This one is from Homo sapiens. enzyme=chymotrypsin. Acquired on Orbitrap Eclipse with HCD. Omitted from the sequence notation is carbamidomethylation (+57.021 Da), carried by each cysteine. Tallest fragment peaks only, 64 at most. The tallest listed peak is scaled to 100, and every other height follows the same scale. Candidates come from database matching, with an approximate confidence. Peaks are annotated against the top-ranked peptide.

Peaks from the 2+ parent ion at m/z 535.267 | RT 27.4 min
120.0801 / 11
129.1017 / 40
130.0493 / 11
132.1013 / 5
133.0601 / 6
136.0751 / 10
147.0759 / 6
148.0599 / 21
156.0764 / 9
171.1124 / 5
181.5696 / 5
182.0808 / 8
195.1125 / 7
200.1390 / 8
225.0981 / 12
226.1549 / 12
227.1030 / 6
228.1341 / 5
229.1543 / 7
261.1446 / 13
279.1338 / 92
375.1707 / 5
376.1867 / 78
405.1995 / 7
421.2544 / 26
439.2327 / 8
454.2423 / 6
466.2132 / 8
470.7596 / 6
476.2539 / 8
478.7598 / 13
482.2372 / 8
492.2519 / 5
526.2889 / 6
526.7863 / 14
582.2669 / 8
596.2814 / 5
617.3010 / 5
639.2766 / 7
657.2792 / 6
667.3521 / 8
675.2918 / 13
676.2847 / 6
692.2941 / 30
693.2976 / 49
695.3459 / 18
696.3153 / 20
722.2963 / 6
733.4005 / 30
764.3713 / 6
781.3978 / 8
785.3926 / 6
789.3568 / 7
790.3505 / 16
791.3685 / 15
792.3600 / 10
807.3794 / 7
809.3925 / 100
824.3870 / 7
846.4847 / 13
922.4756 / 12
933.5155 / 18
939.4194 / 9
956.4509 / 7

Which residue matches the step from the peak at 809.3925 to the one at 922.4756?
Taking the difference yields 113.0831, in agreement with leucine or isoleucine (L/I), residue mass 113.0841.

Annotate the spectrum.
809.3925 (b9), 148.0599 (y1), 695.3459 (b8), 261.1446 (y2), 922.4756 (b10), 130.0493 (y1-H2O), 792.3600 (b9-NH3), 939.4194 (y10-NH3), 781.3978 (a9), 667.3521 (a8), 482.2372 (b5), 956.4509 (y10), 405.1995 (b9²⁺), 454.2423 (a5), 171.1124 (b2), 596.2814 (b7)

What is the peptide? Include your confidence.
  IGSSHGGVNIE, probability 99%

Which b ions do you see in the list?
b2, b5, b7, b8, b9 and b10.

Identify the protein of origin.
Succinate--CoA ligase [ADP-forming] subunit beta, mitochondrial (SUCLA2, Q9P2R7), residues 183 to 193.